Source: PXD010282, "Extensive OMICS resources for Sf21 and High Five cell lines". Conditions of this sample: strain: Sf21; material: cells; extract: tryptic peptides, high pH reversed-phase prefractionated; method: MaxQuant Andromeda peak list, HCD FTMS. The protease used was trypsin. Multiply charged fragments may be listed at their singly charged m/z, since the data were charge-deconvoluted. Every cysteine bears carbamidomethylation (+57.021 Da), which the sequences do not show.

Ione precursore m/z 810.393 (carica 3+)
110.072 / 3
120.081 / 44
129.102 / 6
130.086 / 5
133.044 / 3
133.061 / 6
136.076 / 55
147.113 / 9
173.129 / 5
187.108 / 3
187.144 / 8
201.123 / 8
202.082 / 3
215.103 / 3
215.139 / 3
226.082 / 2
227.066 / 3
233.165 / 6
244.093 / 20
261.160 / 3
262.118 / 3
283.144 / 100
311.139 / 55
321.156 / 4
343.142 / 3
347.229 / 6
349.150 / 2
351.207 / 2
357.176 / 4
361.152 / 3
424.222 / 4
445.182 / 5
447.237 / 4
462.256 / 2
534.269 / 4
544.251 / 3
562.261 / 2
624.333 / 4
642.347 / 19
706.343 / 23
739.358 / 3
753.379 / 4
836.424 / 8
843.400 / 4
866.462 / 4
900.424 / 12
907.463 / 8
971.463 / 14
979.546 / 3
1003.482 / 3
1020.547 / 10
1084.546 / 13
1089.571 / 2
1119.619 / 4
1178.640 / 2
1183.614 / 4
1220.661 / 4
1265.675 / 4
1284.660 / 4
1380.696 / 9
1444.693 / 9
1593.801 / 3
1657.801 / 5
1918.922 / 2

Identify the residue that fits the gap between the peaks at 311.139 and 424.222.
The difference is 113.083, which corresponds to leucine or isoleucine (L/I), residue mass 113.084.

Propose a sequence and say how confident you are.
{"YFLSGGFGGVCTVLAGHPM[Oxidation]DTVK": "99%"}

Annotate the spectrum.
H immonium = 110.072, F immonium = 120.081, y1-18 = 129.102, y1-17 = 130.086, C(cam) immonium = 133.044, Y immonium = 136.076, y1 = 147.113, internal LS-28 = 173.129, internal LS = 201.123, internal SGG = 202.082, internal FL-28 = 233.165, internal FL = 261.160, internal GGF = 262.118, a2 = 283.144, b2 = 311.139, internal VCT-18 = 343.142, y3 = 347.229, internal SGGF = 349.150, internal VCT = 361.152, b3 = 424.222, y4 = 462.256, y10-17^2+ = 534.269, y6-64 = 642.347, y6 = 706.343, y8-64 = 836.424, y7 = 843.400, y8 = 900.424, y9-64 = 907.463, y9 = 971.463, y20^2+ = 1003.482, y10-64 = 1020.547, y10 = 1084.546, y11-64 = 1119.619, y11 = 1183.614, y12-64 = 1220.661, y12 = 1284.660, y13-64 = 1380.696, y13 = 1444.693, y16-64 = 1593.801, y16 = 1657.801, y19 = 1918.922

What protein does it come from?
Congested-like trachea protein (LOC118271755, A0A2H1WCY2, Spodoptera frugiperda), residues 10 to 32; number of other genes with the same peptide: 1.